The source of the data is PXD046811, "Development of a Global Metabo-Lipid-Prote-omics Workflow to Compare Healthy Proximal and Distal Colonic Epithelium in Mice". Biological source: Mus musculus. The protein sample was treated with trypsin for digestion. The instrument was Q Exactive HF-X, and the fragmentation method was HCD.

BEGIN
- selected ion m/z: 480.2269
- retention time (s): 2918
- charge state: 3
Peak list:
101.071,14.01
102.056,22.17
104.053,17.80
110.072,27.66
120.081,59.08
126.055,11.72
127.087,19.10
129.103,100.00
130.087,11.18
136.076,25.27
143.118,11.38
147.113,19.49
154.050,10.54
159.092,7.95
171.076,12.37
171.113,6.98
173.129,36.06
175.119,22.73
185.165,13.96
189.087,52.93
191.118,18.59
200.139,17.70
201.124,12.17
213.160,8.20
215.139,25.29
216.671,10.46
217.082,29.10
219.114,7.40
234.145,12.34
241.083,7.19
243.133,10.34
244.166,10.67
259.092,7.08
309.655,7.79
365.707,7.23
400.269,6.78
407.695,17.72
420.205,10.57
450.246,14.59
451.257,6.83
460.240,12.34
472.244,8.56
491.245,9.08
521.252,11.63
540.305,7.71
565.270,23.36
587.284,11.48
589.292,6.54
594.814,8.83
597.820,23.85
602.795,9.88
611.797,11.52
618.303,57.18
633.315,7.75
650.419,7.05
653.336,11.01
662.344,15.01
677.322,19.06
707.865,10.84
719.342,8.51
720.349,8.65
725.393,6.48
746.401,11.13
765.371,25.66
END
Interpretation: SEEEAKFPTMNR [0.99]
Modified residues: none
Chemical formula: C60H95N17O22S
Monoisotopic mass: 1437.6558 Da
Intensity explained: 31%
Residues the ladder does not order: S1-E2, E3-K6, M10-N11
Fragment ions: E immonium at 102.06 | M immonium at 104.05 | F immonium at 120.08 | y1+ at 175.12 | a2+ at 189.09 | b2+ at 217.08 | y5++ at 309.66 | y3+ at 420.21 | y4+ at 521.25 | y10-H2O++ at 602.80 | y10++ at 611.80 | y5+ at 618.30 | y6+ at 765.37